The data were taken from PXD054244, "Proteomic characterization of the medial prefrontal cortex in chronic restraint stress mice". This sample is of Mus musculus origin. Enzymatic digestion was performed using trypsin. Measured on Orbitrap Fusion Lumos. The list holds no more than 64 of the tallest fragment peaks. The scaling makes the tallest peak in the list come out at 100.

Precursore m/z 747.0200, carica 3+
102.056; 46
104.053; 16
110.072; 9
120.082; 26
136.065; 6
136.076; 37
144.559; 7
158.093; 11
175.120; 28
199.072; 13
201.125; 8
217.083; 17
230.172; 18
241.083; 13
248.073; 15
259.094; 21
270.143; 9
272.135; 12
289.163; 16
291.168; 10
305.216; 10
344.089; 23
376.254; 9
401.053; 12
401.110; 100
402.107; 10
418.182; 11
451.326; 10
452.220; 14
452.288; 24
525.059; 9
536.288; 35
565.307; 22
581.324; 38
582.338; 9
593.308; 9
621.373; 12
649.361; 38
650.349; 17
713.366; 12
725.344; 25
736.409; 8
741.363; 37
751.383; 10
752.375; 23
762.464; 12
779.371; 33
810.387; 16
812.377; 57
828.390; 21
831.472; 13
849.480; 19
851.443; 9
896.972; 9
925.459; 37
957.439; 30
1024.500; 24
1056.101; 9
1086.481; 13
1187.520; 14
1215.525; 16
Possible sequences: {"(tmtpro)-FEC(cam)SEEEVLSC(cam)LYNR": 0.99}
Modified residues: a TMTpro tag on the N-terminus, carbamidomethylation on C3 and carbamidomethylation on C11; Chemical formula: C89[13C]7H148N22[15N]2O33S2; Calculated mass: 2238.0258 Da; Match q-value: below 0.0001; Protein match: 5'-AMP-activated protein kinase catalytic subunit alpha-1 (Prkaa1, Q5EG47); Location: 311-325
What each peak is: 175.120 y1, 289.163 y2, 452.220 y3, 565.307 y4, 725.344 y5, 812.377 y6, 925.459 y7, 452.288 b1, 581.324 b2, 741.363 b3, 828.390 b4, 957.439 b5, 1086.481 b6, 1215.525 b7, 158.093 y1-NH3, 272.135 y2-NH3, 810.387 b4-H2O, 713.366 a3, 1187.520 a7, 199.072 internal-SE-H2O, 201.125 internal-LS, 217.083 internal-SE, 241.083 internal-EE-H2O, 248.073 internal-C(cam)S, 259.094 internal-EE, 102.056 imm E, 120.082 imm F, 136.076 imm Y, 305.216 cleaved tag